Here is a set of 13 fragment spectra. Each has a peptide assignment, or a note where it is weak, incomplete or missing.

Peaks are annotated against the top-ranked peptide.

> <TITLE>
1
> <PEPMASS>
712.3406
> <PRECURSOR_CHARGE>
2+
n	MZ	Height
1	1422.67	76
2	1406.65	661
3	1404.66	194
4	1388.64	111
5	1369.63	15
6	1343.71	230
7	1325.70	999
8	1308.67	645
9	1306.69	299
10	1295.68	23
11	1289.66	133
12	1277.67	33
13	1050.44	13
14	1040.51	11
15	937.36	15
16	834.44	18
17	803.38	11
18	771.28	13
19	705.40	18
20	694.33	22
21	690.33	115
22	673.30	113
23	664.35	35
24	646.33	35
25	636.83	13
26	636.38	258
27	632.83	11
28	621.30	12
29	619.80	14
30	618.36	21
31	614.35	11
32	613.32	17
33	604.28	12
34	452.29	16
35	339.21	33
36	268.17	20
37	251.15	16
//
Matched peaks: 268.17 -> y2 +SR(+6), 339.21 -> y3 +A, 452.29 -> y4 +L, 636.38 -> y6 +PS, 803.38 -> y7 +S(ph), 619.80 -> y11++, 621.30 -> b6, 251.15 -> y2-NH3, 618.36 -> y6-H2O, 705.40 -> y7-H3PO4, 834.44 -> y8-H3PO4, 604.28 -> b6-NH3, 690.33 -> b7-H3PO4, 771.28 -> b7-NH3
Putative IDs:
1) QGSGR(+6)ES(ph)PSLASR(+6) (90%)
Elemental formula: C40[13C]12H91N20O24P
Theoretical neutral mass: 1422.6655 Da
Cleavages seen: 6 of 12
Measured neutral mass: 1422.667 Da
Order not fixed by the main ion series: Q1-G2, S3-E6, P8-S9, S12-R13

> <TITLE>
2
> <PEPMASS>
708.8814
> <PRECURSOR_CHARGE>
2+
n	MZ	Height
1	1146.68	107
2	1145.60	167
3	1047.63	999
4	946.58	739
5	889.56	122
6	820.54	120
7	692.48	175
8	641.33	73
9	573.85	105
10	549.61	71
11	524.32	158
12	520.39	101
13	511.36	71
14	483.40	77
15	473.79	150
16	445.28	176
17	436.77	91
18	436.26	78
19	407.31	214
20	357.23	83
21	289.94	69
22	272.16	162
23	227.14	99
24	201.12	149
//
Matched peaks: 407.31 -> y3 +LLR(+6), 520.39 -> y4 +L, 692.48 -> y6 +TA, 820.54 -> y7 +Q, 1145.60 -> y10 +TGS(ph), 272.16 -> b3 +TAV, 889.56 -> y8-H3PO4, 445.28 -> y8-H3PO4++, 946.58 -> y9-H3PO4, 473.79 -> y9-H3PO4++, 1047.63 -> y10-H3PO4, 524.32 -> y10-H3PO4++, 1146.68 -> y11-H3PO4, 573.85 -> y11-H3PO4++, 201.12 -> VT internal
Putative IDs:
1) TAVTGS(ph)QTALLLR(+6) (99%)
Elemental formula: C51[13C]6H104N17O22P
Theoretical neutral mass: 1415.7481 Da
Cleavages seen: 5 of 12
Measured neutral mass: 1415.748 Da
Order not fixed by the main ion series: T1-V3, T4-S6, T8-A9, L11-R13

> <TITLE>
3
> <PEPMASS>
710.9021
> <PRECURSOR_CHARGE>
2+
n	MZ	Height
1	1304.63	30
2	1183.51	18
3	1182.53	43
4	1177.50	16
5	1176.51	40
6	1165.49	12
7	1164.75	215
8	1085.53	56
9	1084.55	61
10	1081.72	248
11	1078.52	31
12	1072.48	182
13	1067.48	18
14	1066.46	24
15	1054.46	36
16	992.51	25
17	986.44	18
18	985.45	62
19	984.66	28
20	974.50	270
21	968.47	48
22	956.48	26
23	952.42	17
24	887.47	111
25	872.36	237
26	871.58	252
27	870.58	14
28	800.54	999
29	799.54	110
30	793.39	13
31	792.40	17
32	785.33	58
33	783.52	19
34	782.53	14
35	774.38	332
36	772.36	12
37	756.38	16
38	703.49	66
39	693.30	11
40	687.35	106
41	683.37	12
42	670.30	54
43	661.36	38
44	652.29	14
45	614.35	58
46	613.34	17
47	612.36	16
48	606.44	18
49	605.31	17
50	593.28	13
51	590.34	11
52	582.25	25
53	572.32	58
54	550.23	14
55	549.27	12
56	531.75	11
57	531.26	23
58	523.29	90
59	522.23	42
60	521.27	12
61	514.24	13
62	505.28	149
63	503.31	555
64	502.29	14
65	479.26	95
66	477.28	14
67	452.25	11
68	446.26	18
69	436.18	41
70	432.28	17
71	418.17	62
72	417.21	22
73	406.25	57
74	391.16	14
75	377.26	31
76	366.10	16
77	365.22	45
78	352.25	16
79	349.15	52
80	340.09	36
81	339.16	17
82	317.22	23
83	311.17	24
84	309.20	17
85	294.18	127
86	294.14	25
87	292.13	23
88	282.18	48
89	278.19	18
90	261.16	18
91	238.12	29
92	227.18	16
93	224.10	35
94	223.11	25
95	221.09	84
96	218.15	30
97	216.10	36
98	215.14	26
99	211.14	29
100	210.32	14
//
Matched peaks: 377.26 -> y3 +PVR(+6), 606.44 -> y5 +PK(+4), 703.49 -> y6 +P, 352.25 -> y6++, 800.54 -> y7 +P, 871.58 -> y8 +A, 984.66 -> y9 +L, 1081.72 -> y10 +P, 340.09 -> b3 +GTT(ph), 550.23 -> b5 +PL, 783.52 -> y7-NH3, 1164.75 -> y11-H3PO4, 339.16 -> b4-H3PO4, 452.25 -> b5-H3PO4, 523.29 -> b6-H3PO4, 522.23 -> a5, 282.18 -> PLA internal
Putative IDs:
1) GTT(ph)PLAPPPK(+4)PVR(+6) (85%)
2) GT(ph)TPLAPPPK(+4)PVR(+6) (10%)
The fragments leave the site open.
Elemental formula: C55[13C]6H100[2H]4N17O19P
Theoretical neutral mass: 1419.7884 Da
Cleavages seen: 7 of 12
Measured neutral mass: 1419.790 Da
Order not fixed by the main ion series: G1-T3, P9-K10, P11-R13

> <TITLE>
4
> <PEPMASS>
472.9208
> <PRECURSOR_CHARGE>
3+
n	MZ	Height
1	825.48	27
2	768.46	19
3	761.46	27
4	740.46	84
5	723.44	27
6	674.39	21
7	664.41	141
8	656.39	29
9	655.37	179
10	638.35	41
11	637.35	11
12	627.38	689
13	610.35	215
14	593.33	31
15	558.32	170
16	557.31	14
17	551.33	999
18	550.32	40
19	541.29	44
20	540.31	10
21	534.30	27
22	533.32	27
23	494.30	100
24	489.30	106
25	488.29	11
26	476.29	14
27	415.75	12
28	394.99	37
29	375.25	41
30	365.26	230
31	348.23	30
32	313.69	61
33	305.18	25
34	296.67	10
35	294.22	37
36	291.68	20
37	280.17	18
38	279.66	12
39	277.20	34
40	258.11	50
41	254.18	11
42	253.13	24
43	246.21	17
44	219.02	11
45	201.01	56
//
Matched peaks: 294.22 -> y2 +LR(+6), 365.26 -> y3 +A, 494.30 -> y4 +E, 551.33 -> y5 +G, 664.41 -> y6 +L, 761.46 -> y7 +P, 246.21 -> b2 +K(+4)L, 375.25 -> b3 +E, 489.30 -> b4 +N, 277.20 -> y2-NH3, 348.23 -> y3-NH3, 476.29 -> y4-H2O, 533.32 -> y5-H2O, 534.30 -> y5-NH3, 415.75 -> y8-H3PO4++, 558.32 -> b5-H3PO4, 279.66 -> b5-H3PO4++, 655.37 -> b6-H3PO4, 768.46 -> b7-H3PO4, 825.48 -> b8-H3PO4, 258.11 -> GEA internal
Putative IDs:
1) K(+4)LENS(ph)PLGEALR(+6) (99%)
Elemental formula: C51[13C]6H96[2H]4N17O22P
Theoretical neutral mass: 1415.7419 Da
Cleavages seen: 9 of 11
Measured neutral mass: 1415.741 Da
Order not fixed by the main ion series: K1-L2, L11-R12

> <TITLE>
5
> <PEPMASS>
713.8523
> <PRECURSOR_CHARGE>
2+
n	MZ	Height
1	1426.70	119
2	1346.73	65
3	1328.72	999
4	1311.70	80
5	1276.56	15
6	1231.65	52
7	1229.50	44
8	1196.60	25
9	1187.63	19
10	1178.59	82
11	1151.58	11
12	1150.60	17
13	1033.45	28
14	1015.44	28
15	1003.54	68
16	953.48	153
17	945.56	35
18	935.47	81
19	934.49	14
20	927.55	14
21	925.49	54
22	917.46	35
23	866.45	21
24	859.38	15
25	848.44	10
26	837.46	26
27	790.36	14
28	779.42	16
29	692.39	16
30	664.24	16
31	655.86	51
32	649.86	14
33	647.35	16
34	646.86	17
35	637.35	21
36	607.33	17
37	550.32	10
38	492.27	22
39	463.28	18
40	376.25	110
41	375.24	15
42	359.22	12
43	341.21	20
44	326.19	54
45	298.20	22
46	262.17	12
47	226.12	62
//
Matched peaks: 376.25 -> y3 +PQK(+4), 463.28 -> y4 +S, 550.32 -> y5 +S, 637.35 -> y6 +S, 837.46 -> y8 +SI, 326.19 -> b2 +R(+6)Y, 790.36 -> b6, 1276.56 -> b11, 262.17 -> y2-NH3, 359.22 -> y3-NH3, 1003.54 -> y10-H3PO4, 492.27 -> b4-H3PO4, 692.39 -> b6-H3PO4, 779.42 -> b7-H3PO4, 859.38 -> b7-H2O, 866.45 -> b8-H3PO4, 953.48 -> b9-H3PO4, 1033.45 -> b9-H2O, 1178.59 -> b11-H3PO4, 298.20 -> a2, 1426.70 -> prec
Putative IDs:
1) R(+6)YPS(ph)SISSSPQK(+4) (90%)
2) R(+6)YPSS(ph)ISSSPQK(+4) (10%)
The fragments leave the site open.
Elemental formula: C51[13C]6H90[2H]4N17O23P
Theoretical neutral mass: 1425.6898 Da
Cleavages seen: 7 of 11
Measured neutral mass: 1425.690 Da
Order not fixed by the main ion series: R1-Y2, P3-S4, S5-I6, P10-Q11

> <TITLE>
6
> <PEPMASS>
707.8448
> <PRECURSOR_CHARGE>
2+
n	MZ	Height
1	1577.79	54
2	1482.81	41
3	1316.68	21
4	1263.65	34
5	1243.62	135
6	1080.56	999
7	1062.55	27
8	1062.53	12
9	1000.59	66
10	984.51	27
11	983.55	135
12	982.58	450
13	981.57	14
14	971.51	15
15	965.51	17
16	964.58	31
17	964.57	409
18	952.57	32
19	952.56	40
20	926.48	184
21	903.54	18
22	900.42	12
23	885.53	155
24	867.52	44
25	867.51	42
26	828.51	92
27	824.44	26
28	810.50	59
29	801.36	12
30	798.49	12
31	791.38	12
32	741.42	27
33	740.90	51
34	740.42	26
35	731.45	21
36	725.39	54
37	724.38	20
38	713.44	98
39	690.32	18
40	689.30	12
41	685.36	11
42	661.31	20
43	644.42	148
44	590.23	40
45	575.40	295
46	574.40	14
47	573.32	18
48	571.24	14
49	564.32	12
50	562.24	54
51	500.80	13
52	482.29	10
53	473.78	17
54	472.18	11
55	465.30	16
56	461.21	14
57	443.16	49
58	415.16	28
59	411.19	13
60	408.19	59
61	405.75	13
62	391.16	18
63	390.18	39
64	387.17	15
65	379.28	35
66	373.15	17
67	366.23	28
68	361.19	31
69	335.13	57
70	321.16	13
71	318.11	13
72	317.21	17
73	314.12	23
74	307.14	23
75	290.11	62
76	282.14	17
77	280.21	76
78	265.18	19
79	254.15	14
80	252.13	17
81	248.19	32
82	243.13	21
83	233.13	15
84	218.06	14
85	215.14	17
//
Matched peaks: 280.21 -> y2 +VR(+6), 379.28 -> y3 +V, 575.40 -> y5 +PV, 926.48 -> y8 +PSS(ph), 1080.56 -> y10 +PG, 1243.62 -> y11 +Y, 335.13 -> b3 +GNY, 644.42 -> y6-H3PO4, 724.38 -> y6-H2O, 731.45 -> y7-H3PO4, 366.23 -> y7-H3PO4++, 828.51 -> y8-H3PO4, 885.53 -> y9-H3PO4, 982.58 -> y10-H3PO4, 1062.55 -> y10-H2O, 573.32 -> y11-H3PO4++, 318.11 -> b3-NH3, 415.16 -> b4-NH3, 472.18 -> b5-NH3, 307.14 -> a3, 252.13 -> PGP internal
Putative IDs:
1) GNYPGPSS(ph)PVVVR(+6) (98%)
Elemental formula: C53[13C]6H94N17O21P
Theoretical neutral mass: 1413.6749 Da
Cleavages seen: 6 of 12
Measured neutral mass: 1413.675 Da
Order not fixed by the main ion series: G1-N2, P4-G5, P6-S8, P9-V10, V12-R13

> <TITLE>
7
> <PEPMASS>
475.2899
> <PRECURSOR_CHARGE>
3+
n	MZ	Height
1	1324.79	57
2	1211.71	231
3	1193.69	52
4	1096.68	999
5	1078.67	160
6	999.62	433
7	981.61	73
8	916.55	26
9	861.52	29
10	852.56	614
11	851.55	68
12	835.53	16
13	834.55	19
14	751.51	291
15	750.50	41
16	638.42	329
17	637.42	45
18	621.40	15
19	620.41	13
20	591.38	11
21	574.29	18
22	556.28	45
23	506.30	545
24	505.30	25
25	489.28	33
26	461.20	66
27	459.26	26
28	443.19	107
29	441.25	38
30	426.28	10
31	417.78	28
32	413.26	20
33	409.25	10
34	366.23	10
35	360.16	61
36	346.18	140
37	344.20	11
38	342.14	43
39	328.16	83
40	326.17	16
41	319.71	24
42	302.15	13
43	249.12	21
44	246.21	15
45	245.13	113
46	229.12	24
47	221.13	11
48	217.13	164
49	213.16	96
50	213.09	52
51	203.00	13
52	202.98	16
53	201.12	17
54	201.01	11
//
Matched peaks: 409.25 -> y3 +LDR(+6), 506.30 -> y4 +P, 638.42 -> y5 +K(+4), 319.71 -> y5++, 751.51 -> y6 +I, 852.56 -> y7 +T, 999.62 -> y8 +F, 1096.68 -> y9 +P, 366.23 -> y9+++, 1211.71 -> y10 +D, 1324.79 -> y11 +L, 213.16 -> b2 +VL, 489.28 -> y4-NH3, 620.41 -> y5-H2O, 621.40 -> y5-NH3, 834.55 -> y7-H2O, 835.53 -> y7-NH3, 417.78 -> y7-H2O++, 981.61 -> y8-H2O, 1078.67 -> y9-H2O, 1193.69 -> y10-H2O, 201.12 -> LD-CO internal, 213.09 -> DP internal, 217.13 -> PF-CO internal, 221.13 -> FT-CO internal, 229.12 -> LD internal, 245.13 -> PF internal, 246.21 -> IK(+4) internal, 249.12 -> FT internal, 326.17 -> LDP internal, 328.16 -> PFT-H2O internal, 346.18 -> PFT internal, 360.16 -> DPF internal, 459.26 -> PFTI internal, 461.20 -> DPFT internal, 591.38 -> PFTIK(+4) internal
Putative IDs:
1) VLDPFTIK(+4)PLDR(+6) (99%)
Elemental formula: C60[13C]6H104[2H]4N16O18
Theoretical neutral mass: 1422.8480 Da
Cleavages seen: 9 of 11
Measured neutral mass: 1422.848 Da
Order not fixed by the main ion series: L10-R12

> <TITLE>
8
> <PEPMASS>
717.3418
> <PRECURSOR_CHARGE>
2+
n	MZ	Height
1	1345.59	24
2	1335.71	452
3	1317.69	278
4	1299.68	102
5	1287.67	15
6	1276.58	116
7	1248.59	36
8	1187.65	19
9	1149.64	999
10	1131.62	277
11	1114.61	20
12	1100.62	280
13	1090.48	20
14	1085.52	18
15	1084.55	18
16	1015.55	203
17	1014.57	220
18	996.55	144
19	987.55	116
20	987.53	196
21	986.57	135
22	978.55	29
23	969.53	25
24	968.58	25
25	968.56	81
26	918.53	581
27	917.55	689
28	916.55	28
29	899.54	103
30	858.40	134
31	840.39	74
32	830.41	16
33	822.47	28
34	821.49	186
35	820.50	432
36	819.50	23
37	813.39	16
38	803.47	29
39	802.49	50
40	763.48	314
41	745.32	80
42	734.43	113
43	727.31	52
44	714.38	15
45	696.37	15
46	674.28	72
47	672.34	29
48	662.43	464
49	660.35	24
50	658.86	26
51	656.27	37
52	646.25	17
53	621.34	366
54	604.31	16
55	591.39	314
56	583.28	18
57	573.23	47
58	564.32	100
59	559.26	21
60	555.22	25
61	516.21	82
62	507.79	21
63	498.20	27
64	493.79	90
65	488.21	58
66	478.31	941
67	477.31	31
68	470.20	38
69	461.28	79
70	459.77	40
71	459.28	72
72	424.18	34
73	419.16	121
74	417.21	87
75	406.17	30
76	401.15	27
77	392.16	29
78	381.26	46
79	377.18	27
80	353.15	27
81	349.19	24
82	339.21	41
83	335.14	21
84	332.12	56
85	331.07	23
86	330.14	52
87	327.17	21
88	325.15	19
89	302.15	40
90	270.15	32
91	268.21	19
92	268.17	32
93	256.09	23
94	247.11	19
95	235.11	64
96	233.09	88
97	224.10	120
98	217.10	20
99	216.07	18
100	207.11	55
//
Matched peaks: 381.26 -> y3 +SLR(+6), 478.31 -> y4 +P, 591.39 -> y5 +L, 662.43 -> y6 +A, 763.48 -> y7 +T, 820.50 -> y8 +G, 917.55 -> y9 +P, 459.28 -> y9++, 1084.55 -> y10 +S(ph), 461.28 -> y4-NH3, 802.49 -> y8-H2O, 803.47 -> y8-NH3, 899.54 -> y9-H2O, 986.57 -> y10-H3PO4, 493.79 -> y10-H3PO4++, 1149.64 -> y11-H3PO4, 332.12 -> b3-H2O, 419.16 -> b4-H3PO4, 516.21 -> b5-H3PO4, 573.23 -> b6-H3PO4, 674.28 -> b7-H3PO4, 745.32 -> b8-H3PO4, 858.40 -> b9-H3PO4, 327.17 -> PGTA internal, 331.07 -> YS(ph) internal
Putative IDs:
1) GEYS(ph)PGTALPSLR(+6) (99%)
Elemental formula: C53[13C]6H95N16O23P
Theoretical neutral mass: 1432.6695 Da
Cleavages seen: 8 of 12
Measured neutral mass: 1432.669 Da
Order not fixed by the main ion series: G1-Y3, S11-R13

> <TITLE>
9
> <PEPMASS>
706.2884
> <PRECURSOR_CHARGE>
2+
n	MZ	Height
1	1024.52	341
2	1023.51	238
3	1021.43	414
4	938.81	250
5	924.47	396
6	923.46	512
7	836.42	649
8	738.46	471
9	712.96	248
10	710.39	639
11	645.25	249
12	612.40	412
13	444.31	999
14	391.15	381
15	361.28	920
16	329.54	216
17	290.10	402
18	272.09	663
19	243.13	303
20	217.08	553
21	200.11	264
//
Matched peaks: 361.28 -> y3 +PLK(+4), 710.39 -> y6 +PAT(ph), 1021.43 -> y9 +SGS(ph), 290.10 -> b3 +SSD, 391.15 -> b4 +T, 444.31 -> y4-H3PO4, 612.40 -> y6-H3PO4, 836.42 -> y8-H3PO4, 923.46 -> y9-H3PO4, 1024.52 -> y10-H3PO4, 272.09 -> b3-H2O, 217.08 -> DT internal, 924.47 -> y9-H3PO4 isotope
Putative IDs:
1) SSDTSGS(ph)PAT(ph)PLK(+4) (95%)
Elemental formula: C51H84[2H]4N14O28P2
Theoretical neutral mass: 1410.5619 Da
Cleavages seen: 4 of 12
Measured neutral mass: 1410.562 Da
Order not fixed by the main ion series: S1-D3, S5-S7, P8-T10, P11-K13

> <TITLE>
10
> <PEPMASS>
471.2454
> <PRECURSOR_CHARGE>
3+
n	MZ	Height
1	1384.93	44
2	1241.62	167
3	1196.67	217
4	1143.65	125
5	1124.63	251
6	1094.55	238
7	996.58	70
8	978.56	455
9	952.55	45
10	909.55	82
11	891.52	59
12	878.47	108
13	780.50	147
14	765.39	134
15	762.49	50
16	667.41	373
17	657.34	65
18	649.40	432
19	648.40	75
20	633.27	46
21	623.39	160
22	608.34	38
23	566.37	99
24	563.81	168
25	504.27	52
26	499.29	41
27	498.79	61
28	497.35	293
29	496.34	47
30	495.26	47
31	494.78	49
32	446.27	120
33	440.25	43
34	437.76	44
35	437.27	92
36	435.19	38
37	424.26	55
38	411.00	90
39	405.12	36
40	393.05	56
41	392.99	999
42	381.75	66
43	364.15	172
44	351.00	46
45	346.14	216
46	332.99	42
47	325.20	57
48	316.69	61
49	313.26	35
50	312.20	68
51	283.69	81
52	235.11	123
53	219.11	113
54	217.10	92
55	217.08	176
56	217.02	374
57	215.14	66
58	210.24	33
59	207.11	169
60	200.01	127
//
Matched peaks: 313.26 -> y2 +K(+4)R(+6), 497.35 -> y4 +PS, 765.39 -> y6 +TS(ph), 878.47 -> y7 +I, 504.27 -> y8++ +E, 1094.55 -> y9 +S, 1241.62 -> y10 +F, 566.37 -> y5-H3PO4, 283.69 -> y5-H3PO4++, 667.41 -> y6-H3PO4, 780.50 -> y7-H3PO4, 909.55 -> y8-H3PO4, 495.26 -> y8-H2O++, 996.58 -> y9-H3PO4, 498.79 -> y9-H3PO4++, 1143.65 -> y10-H3PO4, 346.14 -> FSE-H2O internal, 364.15 -> FSE internal, 435.19 -> AFSE internal, 499.29 -> y9-H3PO4++ isotope
Putative IDs:
1) VAFSEITS(ph)PSK(+4)R(+6) (98%)
Elemental formula: C52[13C]6H93[2H]4N16O22P
Theoretical neutral mass: 1410.7153 Da
Cleavages seen: 7 of 11
Measured neutral mass: 1410.714 Da
Order not fixed by the main ion series: V1-A2, T7-S8, P9-S10, K11-R12

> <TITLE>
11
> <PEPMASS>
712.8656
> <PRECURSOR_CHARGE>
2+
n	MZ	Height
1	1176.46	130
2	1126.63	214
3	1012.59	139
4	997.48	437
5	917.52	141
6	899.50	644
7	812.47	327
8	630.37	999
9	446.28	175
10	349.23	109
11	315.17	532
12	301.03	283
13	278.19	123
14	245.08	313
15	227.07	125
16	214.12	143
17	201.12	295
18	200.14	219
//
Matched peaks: 278.19 -> y2 +PR(+6), 349.23 -> y3 +A, 446.28 -> y4 +P, 630.37 -> y6 +PS, 997.48 -> y9 +SVT(ph), 201.12 -> b2 +TV, 315.17 -> b3 +N, 812.47 -> y8-H3PO4, 899.50 -> y9-H3PO4, 1012.59 -> y10-H3PO4, 1126.63 -> y11-H3PO4, 214.12 -> VN internal
Putative IDs:
1) TVNLSVT(ph)PSPAPR(+6) (98%)
Elemental formula: C52[13C]6H100N17O22P
Theoretical neutral mass: 1423.7168 Da
Cleavages seen: 7 of 12
Measured neutral mass: 1423.717 Da
Order not fixed by the main ion series: T1-V2, S5-T7, P8-S9, P12-R13

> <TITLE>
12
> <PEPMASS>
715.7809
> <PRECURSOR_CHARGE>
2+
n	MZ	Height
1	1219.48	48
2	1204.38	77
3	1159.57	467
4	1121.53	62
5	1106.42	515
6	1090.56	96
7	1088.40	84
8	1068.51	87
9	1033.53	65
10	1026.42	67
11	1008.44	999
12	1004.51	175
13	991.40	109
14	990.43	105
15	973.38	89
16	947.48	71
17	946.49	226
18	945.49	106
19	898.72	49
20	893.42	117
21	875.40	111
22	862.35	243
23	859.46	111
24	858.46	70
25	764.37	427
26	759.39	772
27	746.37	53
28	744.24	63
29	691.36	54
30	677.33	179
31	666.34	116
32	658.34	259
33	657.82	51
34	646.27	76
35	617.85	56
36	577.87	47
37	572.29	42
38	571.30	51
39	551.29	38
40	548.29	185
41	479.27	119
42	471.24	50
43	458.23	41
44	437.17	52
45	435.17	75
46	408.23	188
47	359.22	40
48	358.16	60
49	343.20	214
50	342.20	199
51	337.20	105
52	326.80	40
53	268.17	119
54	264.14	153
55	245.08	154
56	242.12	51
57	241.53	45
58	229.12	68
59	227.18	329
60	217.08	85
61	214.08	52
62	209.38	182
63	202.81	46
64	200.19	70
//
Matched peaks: 268.17 -> y2 +SR(+6), 435.17 -> y3 +S(ph), 744.24 -> y6 +S(ph)AA, 1204.38 -> y10, 227.18 -> b2 +LL, 342.20 -> b3 +D, 471.24 -> b4 +E, 337.20 -> y3-H3PO4, 408.23 -> y4-H3PO4, 479.27 -> y5-H3PO4, 646.27 -> y6-H3PO4, 862.35 -> y8-H3PO4, 991.40 -> y9-H3PO4, 1106.42 -> y10-H3PO4, 1219.48 -> y11-H3PO4, 358.16 -> LDE internal
Putative IDs:
1) LLDESES(ph)AAS(ph)SR(+6) (75%)
2) LLDESES(ph)AASS(ph)R(+6) (20%)
3) LLDES(ph)ESAAS(ph)SR(+6) (5%)
The fragments leave the site open.
Measured neutral mass: 1429.547 Da

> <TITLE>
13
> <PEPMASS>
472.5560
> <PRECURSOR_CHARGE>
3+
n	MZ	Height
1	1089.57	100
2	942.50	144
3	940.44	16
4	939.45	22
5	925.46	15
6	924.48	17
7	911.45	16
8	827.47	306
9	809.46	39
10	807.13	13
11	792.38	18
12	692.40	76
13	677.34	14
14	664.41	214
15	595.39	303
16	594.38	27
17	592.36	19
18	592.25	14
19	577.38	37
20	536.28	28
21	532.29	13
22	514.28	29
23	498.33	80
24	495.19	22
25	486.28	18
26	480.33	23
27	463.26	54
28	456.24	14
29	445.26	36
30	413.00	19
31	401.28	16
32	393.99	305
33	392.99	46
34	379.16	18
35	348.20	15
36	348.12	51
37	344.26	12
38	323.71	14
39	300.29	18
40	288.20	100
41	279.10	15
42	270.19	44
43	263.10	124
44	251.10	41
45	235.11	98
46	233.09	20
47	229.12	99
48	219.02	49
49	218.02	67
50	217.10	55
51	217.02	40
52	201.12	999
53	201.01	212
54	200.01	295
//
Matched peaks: 288.20 -> y2 +HK(+4), 401.28 -> y3 +L, 498.33 -> y4 +P, 595.39 -> y5 +P, 229.12 -> b2 +DL, 270.19 -> y2-H2O, 480.33 -> y4-H2O, 664.41 -> y6-H3PO4, 827.47 -> y7-H3PO4, 942.50 -> y8-H3PO4, 1089.57 -> y9-H3PO4, 201.12 -> a2, 235.11 -> FD-CO internal, 251.10 -> DY-CO internal, 263.10 -> FD internal, 279.10 -> DY internal, 348.20 -> PLH internal, 445.26 -> PPLH internal
Putative IDs:
1) DLFDYS(ph)PPLHK(+4) (99%)
Elemental formula: C63H87[2H]4N14O21P
Theoretical neutral mass: 1414.6472 Da
Cleavages seen: 5 of 10
Measured neutral mass: 1414.646 Da
Order not fixed by the main ion series: D1-L2, F3-S6, H10-K11

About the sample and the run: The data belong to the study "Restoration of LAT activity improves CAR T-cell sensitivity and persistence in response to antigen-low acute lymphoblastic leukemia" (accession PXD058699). Source species: Homo sapiens. Proteolysis: trypsin. Run on Q Exactive HF-X. Processing: isotope clusters collapsed and converted to charge 1; other peaks left as measured.